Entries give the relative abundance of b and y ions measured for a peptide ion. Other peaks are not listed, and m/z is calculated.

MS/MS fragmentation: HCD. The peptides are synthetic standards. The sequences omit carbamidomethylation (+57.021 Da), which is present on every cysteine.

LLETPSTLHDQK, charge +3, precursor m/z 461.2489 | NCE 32
147.1128	7	y1
227.1754	26	b2
264.1323	3	y4^2+
275.1714	25	y2
356.2180	2	b3
371.1981	1	y6^2+
390.1983	12	y3
414.7141	4	y7^2+
457.2657	1	b4
463.2405	100	y8^2+
513.7643	23	y9^2+
527.2573	24	y4
578.2856	3	y10^2+
634.8277	2	y11^2+
640.3413	11	y5
641.3505	3	b6
741.3890	16	y6
742.3981	5	b7
828.4210	25	y7
925.4738	51	y8
1026.5215	6	y9

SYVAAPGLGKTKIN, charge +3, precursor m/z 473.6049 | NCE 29
133.0608	6	y1
246.1448	3	y2
251.1026	31	b2
350.1711	4	b3
374.2398	1	y3
387.2476	2	y7^2+
415.7584	2	y8^2+
464.2847	100	y9^2+
475.2875	2	y4
499.8033	26	y10^2+
535.3218	21	y11^2+
584.8561	19	y12^2+
603.3824	1	y5
660.4039	7	y6
773.4880	2	y7
830.5094	6	y8
927.5622	16	y9
998.5993	2	y10

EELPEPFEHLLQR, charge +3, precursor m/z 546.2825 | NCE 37
175.1190	9	y1
259.0925	32	b2
303.1775	7	y2
333.7059	10	y5^2+
372.1765	1	b3
398.2272	4	y6^2+
416.2616	18	y3
471.7614	14	y7^2+
520.2878	100	y8^2+
529.3456	22	y4
584.8091	2	y9^2+
633.3355	8	y10^2+
666.4045	30	y5
689.8775	1	y11^2+
795.4471	24	y6
942.5156	15	y7
1039.5684	44	y8
1168.6110	4	y9

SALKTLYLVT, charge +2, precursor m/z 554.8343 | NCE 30
120.0655	44	y1
159.0764	9	b2
219.1339	39	y2
272.1605	4	b3
389.2289	10	b7^2+
400.2554	2	b4
445.7709	3	b8^2+
501.3031	6	b5
614.3872	16	b6
777.4505	78	b7
837.5081	4	y7
890.5346	100	b8
989.6030	10	b9

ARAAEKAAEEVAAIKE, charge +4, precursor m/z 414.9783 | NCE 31
148.0604	15	y1
228.1455	6	b2
230.6419	5	y4^2+
266.1605	12	y5^2+
276.1554	100	y2
299.1826	3	b3
300.1629	1	b9^3+
314.1823	4	b6^2+
349.7008	13	b7^2+
370.2197	12	b4
385.2194	16	b8^2+
389.2395	42	y3
449.7407	41	b9^2+
460.2766	62	y4
499.2623	36	b5
514.2620	95	b10^2+
515.7744	4	y10^2+
531.3137	82	y5
563.7962	26	b11^2+
599.3148	3	b12^2+
627.3573	14	b6
698.3944	11	b7
769.4315	7	b8
898.4741	3	b9